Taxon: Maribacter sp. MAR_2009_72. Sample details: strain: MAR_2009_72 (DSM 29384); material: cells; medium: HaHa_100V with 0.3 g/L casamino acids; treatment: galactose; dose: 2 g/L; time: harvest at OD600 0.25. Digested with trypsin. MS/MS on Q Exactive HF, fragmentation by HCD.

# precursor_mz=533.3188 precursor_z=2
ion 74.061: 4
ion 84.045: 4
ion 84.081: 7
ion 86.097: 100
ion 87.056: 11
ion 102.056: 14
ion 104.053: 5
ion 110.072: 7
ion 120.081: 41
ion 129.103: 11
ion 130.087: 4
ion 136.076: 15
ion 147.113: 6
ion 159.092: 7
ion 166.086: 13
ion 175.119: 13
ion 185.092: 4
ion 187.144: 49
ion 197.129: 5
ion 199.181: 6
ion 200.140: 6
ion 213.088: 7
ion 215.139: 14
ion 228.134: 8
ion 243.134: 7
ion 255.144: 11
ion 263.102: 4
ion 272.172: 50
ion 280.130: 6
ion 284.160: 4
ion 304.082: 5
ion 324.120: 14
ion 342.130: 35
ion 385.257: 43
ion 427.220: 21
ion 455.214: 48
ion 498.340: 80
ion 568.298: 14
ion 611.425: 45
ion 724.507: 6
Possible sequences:
#1 [-17.0265]-QTELLLIPR: 99%
Mods: cyclisation to pyroglutamate on the N-terminus; Molecular formula: C49H84N12O14; Calculated mass: 1064.6230 Da; Precursor mass error: +0.0 ppm; Explained intensity: 71%; Bonds covered: 7 of 8; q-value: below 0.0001; Precursor neutral mass: 1064.623 Da
Fragment ions: {"74.06": "immonium T", "84.05": "a1", "86.10": "immonium L/I", "102.06": "immonium E", "175.12": "y1", "185.09": "a2", "213.09": "b2", "215.14": "internal-EL-CO", "243.13": "internal-EL", "255.14": "y2-NH3", "272.17": "y2", "324.12": "b3-H2O", "342.13": "b3", "385.26": "y3", "427.22": "a4", "455.21": "b4", "498.34": "y4", "568.30": "b5", "611.43": "y5", "724.51": "y6"}